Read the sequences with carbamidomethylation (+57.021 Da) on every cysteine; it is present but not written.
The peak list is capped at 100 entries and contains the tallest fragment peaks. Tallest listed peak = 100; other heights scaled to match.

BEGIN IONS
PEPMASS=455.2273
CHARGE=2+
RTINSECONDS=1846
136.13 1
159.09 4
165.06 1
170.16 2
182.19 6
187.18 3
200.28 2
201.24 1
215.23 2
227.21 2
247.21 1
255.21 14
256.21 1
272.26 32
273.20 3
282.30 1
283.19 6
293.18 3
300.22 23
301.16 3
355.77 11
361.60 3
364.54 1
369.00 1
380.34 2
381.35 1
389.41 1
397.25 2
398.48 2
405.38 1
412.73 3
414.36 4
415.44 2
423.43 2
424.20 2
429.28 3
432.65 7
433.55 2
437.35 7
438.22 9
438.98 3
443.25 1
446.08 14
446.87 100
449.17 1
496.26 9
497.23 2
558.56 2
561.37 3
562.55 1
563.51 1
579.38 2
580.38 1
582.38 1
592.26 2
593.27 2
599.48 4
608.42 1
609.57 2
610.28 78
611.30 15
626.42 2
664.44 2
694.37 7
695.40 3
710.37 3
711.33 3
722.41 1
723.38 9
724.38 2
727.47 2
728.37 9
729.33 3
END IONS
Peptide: WLNGKEY
Certainty: near certain
Mods: none
Molecular formula: C43H60N10O12
Monoisotopic mass: 908.4392 Da
Precursor error: +0.9 ppm
Bond coverage: 5 of 6
Precursor neutral mass: 908.440 Da
Specificity: one end was not made by the enzyme
Residues whose order the peaks leave open: G4-K5
Fragment assignments: y1+ (182.19), a2+ (272.26), y2-H2O+ (293.18), b2+ (300.22), b6-H2O++ (355.77), b3-NH3+ (397.25), b3+ (414.36), b3+ iso1 (415.44), prec-H2O++ (446.08), y4+ (496.26), y4+ iso1 (497.23), y5-NH3+ (593.27), b5+ (599.48), y5+ (610.28), y5+ iso1 (611.30), b6-H2O+ (710.37), y6+ (723.38), y6+ iso1 (724.38), b6+ (728.37), b6+ iso1 (729.33)

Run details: The sample derives from Homo sapiens. Conditions of this sample: method: Orbitrap Fusion Lumos, chymotrypsin digest, CID. For digestion, chymotrypsin was used. Fragmentation: CID. Fragment m/z values are accurate only to about 0.5.